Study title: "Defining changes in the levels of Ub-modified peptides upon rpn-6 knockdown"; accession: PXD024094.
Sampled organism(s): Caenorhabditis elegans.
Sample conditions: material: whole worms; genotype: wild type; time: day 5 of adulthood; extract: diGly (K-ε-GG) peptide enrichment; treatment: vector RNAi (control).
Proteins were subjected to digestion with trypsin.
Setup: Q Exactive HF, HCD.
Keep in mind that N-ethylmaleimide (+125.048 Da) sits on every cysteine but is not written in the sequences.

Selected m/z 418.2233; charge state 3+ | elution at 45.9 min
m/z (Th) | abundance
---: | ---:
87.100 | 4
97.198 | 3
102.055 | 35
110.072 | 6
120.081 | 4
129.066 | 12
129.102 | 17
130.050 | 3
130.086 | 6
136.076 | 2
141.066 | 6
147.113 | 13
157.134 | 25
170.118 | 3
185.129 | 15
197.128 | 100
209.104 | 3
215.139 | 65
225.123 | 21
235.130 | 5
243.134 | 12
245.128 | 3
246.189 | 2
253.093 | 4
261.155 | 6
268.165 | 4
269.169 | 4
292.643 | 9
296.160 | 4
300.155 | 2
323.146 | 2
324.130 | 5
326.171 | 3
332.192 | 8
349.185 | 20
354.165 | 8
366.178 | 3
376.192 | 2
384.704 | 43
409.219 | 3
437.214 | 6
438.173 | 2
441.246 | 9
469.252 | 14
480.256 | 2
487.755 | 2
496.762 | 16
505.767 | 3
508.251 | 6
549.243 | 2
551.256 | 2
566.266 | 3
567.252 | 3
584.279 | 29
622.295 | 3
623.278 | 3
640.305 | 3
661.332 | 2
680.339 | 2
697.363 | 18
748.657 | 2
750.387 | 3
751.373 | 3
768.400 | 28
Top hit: ELEIALDHANK, probability 0.99
Modified residues: none | Molecular formula: C54H89N15O19 | Precursor error: +1.7 ppm | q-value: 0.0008
Fragment annotation: 215.139 a2 | 384.704 y7(2+) | 102.055 a1 | 584.279 y5 | 768.400 y7 | 157.134 int. IA-CO | 225.123 b2-H2O | 349.185 y6(2+) | 697.363 y6 | 129.102 y1-H2O | 185.129 int. IA | 469.252 y4 | 147.113 y1 | 243.134 b2 | 441.246 y8(2+) | 292.643 y5(2+) | 332.192 y3 | 354.165 b3-H2O | 110.072 immonium H | 437.214 int. ALDH | 261.155 y2 | 130.086 y1-NH3 | 235.130 y4(2+) | 324.130 int. DHA | 253.093 int. DH | 751.373 y7-NH3 | 750.387 y7-H2O | 566.266 y5-H2O | 366.178 int. LDH | 209.104 int. HA | 567.252 y5-NH3 | 505.767 y9(2+) | 438.173 int. DHAN | 300.155 int. ALD | 376.192 y7-NH3(2+) | 323.146 int. HAN | 487.755 b9-H2O(2+) | 680.339 y6-NH3